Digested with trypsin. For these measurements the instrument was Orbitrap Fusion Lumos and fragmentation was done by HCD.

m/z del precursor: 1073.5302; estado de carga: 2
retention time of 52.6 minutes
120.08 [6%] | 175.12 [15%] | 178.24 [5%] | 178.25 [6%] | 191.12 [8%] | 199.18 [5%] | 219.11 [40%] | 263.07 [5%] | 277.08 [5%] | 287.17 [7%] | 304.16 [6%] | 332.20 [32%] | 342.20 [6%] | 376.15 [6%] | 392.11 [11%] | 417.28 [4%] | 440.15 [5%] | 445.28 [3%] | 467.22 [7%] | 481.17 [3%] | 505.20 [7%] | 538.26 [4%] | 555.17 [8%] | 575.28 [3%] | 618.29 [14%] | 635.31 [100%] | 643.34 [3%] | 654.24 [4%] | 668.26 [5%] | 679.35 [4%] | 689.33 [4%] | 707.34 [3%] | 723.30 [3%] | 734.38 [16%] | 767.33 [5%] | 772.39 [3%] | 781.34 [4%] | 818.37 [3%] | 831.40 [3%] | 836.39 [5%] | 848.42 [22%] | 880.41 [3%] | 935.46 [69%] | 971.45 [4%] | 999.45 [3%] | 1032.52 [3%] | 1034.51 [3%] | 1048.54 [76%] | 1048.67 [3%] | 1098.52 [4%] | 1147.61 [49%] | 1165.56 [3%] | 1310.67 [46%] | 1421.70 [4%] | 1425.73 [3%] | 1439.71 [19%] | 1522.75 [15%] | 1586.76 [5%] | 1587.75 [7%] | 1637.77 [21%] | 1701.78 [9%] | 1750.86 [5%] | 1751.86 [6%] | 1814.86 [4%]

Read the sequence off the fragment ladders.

Precursor m/z 1073.5302 at 2+ works out to 2145.046 Da neutral mass.

Beginning at water plus a proton (19.018), read the y ions from the C-terminus:
y1 175.12: +156.10 = R
y2 304.16: +129.04 = E
y3 467.22: +163.06 = Y
y4 538.26: +71.04 = A
y5 635.31: +97.05 = P
y6 734.38: +99.07 = V
y7 848.42: +114.04 = N
y8 935.46: +87.04 = S
y9 1048.54: +113.08 = L/I
y10 1147.61: +99.07 = V
y11 1310.67: +163.06 = Y
y12 1439.71: +129.04 = E
y13 1586.76: +147.05 = M(+15.99)
y14 1701.78: +115.02 = D
y15 1814.86: +113.08 = L/I
Last y ion to MH+: 331.19 = an unassigned stretch

Reading from the N-terminal end, the b series starts at a proton (1.007):
b2 219.11: +218.10 = a gap (could be A + F, in either order)
b3 332.20: +113.09 = L/I
b4 445.28: +113.08 = L/I
b6 707.34: +262.06 = a gap (could be D + M(+15.99), in either order)
b7 836.39: +129.05 = E
b8 999.45: +163.06 = Y
b9 1098.52: +99.07 = V

These singly charged ions give only part of the sequence: <gap 218.10>LLDM(+15.99)EYVLSNVPAYER. L stands for leucine or isoleucine, which have the same mass.

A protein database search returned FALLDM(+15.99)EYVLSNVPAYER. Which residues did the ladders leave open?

218.10: FA, 218.106 by calculation
Its calculated mass is 2145.045 Da, and the precursor gives 2145.046.

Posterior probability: 0.99
Marked peaks:
m/z 120.08: immonium F
m/z 175.12: y1+
m/z 191.12: a2+
m/z 219.11: b2+
m/z 263.07: int. DM(+15.99)
m/z 277.08: int. M(+15.99)E
m/z 304.16: y2+
m/z 332.20: b3+
m/z 342.20: int. LLD
m/z 376.15: int. LDM(+15.99)
m/z 392.11: int. DM(+15.99)E
m/z 417.28: a4+
m/z 440.15: int. M(+15.99)EY
m/z 445.28: b4+
m/z 467.22: y3+
m/z 505.20: int. LDM(+15.99)E
m/z 538.26: y4+
m/z 555.17: int. DM(+15.99)EY
m/z 618.29: y5-NH3+
m/z 635.31: y5+
m/z 643.34: b6-CH4SO+
m/z 679.35: a6+
m/z 689.33: b6-H2O+
m/z 707.34: b6+
m/z 734.38: y6+
m/z 772.39: b7-CH4SO+
m/z 818.37: b7-H2O+
m/z 831.40: y7-NH3+
m/z 836.39: b7+
m/z 848.42: y7+
m/z 935.46: y8+
m/z 971.45: a8+
m/z 999.45: b8+
m/z 1048.54: y9+
m/z 1098.52: b9+
m/z 1147.61: y10+
m/z 1310.67: y11+
m/z 1421.70: y12-H2O+
m/z 1439.71: y12+
m/z 1522.75: y13-CH4SO+
m/z 1586.76: y13+
m/z 1637.77: y14-CH4SO+
m/z 1701.78: y14+
m/z 1750.86: y15-CH4SO+
m/z 1751.86: y15-CH4SO+ M+1
m/z 1814.86: y15+